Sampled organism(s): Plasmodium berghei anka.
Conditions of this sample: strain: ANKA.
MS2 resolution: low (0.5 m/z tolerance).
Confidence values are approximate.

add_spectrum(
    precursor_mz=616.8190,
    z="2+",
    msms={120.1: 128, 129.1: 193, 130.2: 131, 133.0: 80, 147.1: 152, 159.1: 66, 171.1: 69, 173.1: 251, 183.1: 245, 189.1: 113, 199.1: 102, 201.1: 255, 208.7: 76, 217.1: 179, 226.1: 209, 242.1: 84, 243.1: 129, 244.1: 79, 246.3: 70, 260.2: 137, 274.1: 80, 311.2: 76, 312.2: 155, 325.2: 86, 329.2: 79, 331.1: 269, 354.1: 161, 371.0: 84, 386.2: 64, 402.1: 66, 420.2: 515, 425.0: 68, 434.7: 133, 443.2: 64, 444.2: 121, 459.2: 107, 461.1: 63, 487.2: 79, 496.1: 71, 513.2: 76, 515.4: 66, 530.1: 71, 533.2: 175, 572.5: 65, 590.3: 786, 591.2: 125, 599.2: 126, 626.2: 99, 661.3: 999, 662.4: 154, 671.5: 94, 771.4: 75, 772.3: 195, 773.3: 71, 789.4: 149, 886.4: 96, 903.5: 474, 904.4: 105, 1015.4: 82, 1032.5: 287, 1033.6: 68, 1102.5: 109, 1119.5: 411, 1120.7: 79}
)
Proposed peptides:
1. ISENQAGLC(cam)LK (confident)
Molecular formula: C51H89N15O18S; Bond coverage: 10 of 10; Precursor neutral mass: 1231.623 Da
Peak identities: [(129.1, "y1-H2O"), (147.1, "y1"), (173.1, "a2"), (183.1, "b2-H2O"), (201.1, "b2"), (242.1, "y2-H2O"), (243.1, "y2-NH3"), (260.2, "y2"), (312.2, "b3-H2O"), (331.1, "y6++"), (402.1, "y3-H2O"), (420.2, "y3"), (444.2, "b4"), (515.4, "y4-H2O"), (533.2, "y4"), (590.3, "y5"), (591.2, "y5 isotope"), (626.2, "b6-NH3"), (661.3, "y6"), (662.4, "y6 isotope"), (771.4, "y7-H2O"), (789.4, "y7"), (886.4, "y8-NH3"), (903.5, "y8"), (904.4, "y8 isotope"), (1032.5, "y9"), (1033.6, "y9 isotope"), (1102.5, "y10-NH3"), (1119.5, "y10")]